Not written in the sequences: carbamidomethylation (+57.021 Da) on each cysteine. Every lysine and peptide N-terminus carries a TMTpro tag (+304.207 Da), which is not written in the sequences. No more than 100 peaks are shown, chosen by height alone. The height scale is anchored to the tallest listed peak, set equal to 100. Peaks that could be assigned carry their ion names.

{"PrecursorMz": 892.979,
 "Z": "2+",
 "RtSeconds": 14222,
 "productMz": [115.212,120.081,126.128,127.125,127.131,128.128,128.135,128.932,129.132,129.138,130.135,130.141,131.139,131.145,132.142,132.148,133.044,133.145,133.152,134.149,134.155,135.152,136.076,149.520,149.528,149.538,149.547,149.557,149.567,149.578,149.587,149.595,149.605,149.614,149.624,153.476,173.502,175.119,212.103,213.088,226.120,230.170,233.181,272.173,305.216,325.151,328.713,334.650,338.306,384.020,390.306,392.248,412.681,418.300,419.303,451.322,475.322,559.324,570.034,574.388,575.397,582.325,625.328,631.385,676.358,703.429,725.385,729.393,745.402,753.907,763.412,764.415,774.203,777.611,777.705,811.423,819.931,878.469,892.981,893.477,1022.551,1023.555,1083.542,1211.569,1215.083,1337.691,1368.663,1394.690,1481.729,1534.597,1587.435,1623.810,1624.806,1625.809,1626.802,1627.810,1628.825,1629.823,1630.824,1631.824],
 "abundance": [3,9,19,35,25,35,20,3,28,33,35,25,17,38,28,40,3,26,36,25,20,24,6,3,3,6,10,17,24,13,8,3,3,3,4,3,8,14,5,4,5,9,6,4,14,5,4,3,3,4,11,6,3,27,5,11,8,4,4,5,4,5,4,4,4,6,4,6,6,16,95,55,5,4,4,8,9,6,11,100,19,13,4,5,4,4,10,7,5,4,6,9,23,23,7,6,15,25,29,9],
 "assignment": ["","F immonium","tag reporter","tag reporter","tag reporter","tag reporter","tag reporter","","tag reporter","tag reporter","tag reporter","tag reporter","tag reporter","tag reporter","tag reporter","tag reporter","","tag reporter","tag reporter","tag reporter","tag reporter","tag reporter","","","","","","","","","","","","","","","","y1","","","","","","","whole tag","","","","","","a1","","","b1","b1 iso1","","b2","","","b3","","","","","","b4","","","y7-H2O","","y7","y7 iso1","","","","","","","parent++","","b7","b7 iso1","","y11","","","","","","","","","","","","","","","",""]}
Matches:
1. LGVEFGDPASSVFR - probable
Elemental formula: C75[13C]7H126N18[15N]2O24
Monoisotopic mass: 1783.9429 Da
Intensity explained: 59%
Cleavages seen: 6 of 13
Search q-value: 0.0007
Observed mass: 1783.943 Da
Residues the ladder does not order: F5-D7, P8-F13

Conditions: The sample analysed here came from Mus musculus. The peptides come from proteins digested with trypsin. Run on Orbitrap Fusion, fragmented with HCD.